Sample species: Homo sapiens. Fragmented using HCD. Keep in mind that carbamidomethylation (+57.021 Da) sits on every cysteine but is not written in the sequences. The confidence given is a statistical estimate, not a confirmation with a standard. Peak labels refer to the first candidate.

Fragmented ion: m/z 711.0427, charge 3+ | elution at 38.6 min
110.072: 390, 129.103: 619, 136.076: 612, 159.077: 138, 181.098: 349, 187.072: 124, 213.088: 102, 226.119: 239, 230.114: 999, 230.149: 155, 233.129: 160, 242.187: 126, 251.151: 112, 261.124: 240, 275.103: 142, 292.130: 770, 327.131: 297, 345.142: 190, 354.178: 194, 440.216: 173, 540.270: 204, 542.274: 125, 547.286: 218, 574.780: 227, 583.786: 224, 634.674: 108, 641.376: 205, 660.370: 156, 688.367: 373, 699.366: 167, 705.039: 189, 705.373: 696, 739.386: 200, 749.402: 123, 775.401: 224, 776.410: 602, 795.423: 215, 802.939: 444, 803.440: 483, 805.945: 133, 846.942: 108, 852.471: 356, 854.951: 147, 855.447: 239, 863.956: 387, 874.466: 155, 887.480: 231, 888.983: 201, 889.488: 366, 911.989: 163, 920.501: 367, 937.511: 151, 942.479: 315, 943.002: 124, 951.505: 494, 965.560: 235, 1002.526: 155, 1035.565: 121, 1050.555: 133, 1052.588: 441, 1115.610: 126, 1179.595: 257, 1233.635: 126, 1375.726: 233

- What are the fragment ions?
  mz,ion
230.114,y2
739.386,y6
852.471,y7
965.560,y8
1052.588,y9
795.423,y14^2+
863.956,y15^2+
920.501,y16^2+
292.130,b2
542.274,b4
942.479,b8
540.270,b9^2+
583.786,b10^2+
887.480,b15^2+
951.505,b16^2+
213.088,y2-NH3
1035.565,y9-NH3
854.951,y15-H2O^2+
855.447,y15-NH3^2+
911.989,y16-NH3^2+
275.103,b2-NH3
574.780,b10-H2O^2+
705.039,prec-H2O^3+
705.373,prec-NH3^3+
159.077,int TG
226.119,int PQ
251.151,int IH
354.178,int PQQ
110.072,imm(H)
136.076,imm(Y)

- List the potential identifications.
  YQIHTGLQ(+0.98)HSIIRPQQPN (confidence 99%)

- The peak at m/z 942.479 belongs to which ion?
  The annotation at m/z 942.479 is b8, which stands for the first 8 residues (YQIHTGLQ), charge 1+.

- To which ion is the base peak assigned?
  mz=230.114; ion=y2; description=the last 2 residues (PN), charge 1+

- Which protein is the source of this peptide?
  Arylsulfatase I (ARSI, Q5FYB1), residues 105 to 122.